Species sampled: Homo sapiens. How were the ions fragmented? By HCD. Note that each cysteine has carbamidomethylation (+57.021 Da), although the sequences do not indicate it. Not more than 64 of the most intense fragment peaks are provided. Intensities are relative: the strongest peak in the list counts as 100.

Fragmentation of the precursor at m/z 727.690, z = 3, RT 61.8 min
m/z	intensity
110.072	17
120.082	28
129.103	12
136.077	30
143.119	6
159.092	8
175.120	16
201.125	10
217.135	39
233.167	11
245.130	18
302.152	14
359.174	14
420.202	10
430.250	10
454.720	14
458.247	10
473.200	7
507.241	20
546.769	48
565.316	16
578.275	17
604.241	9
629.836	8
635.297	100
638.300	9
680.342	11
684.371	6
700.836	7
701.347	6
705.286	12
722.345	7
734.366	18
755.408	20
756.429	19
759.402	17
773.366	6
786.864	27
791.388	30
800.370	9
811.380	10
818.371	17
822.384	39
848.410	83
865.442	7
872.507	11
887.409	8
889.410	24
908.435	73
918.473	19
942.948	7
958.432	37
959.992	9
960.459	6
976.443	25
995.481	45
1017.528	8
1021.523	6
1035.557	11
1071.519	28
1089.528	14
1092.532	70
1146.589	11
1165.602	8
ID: GFMHMTLASLPFGGVGASGMGR - very strong, 99%
Molecular formula: C95H149N27O26S3
From protein: Aldehyde dehydrogenase family 3 member B1 (ALDH3B1, P43353)
Location: 391-412
Identified fragments: 110.072 (immonium H), 120.082 (immonium F), 175.120 (y1), 201.125 (internal-SL), 217.135 (internal-PF-CO), 245.130 (internal-PF), 302.152 (internal-PFG), 359.174 (y8-NH3^2), 420.202 (y4), 473.200 (b4), 507.241 (y5), 546.769 (y12^2), 578.275 (y6), 604.241 (b5), 635.297 (y7), 705.286 (b6), 734.366 (y8), 791.388 (y9), 800.370 (b7-H2O), 818.371 (b7), 848.410 (y10), 889.410 (b8), 958.432 (b9-H2O), 976.443 (b9), 995.481 (y11), 1071.519 (b10-H2O), 1089.528 (b10), 1092.532 (y12)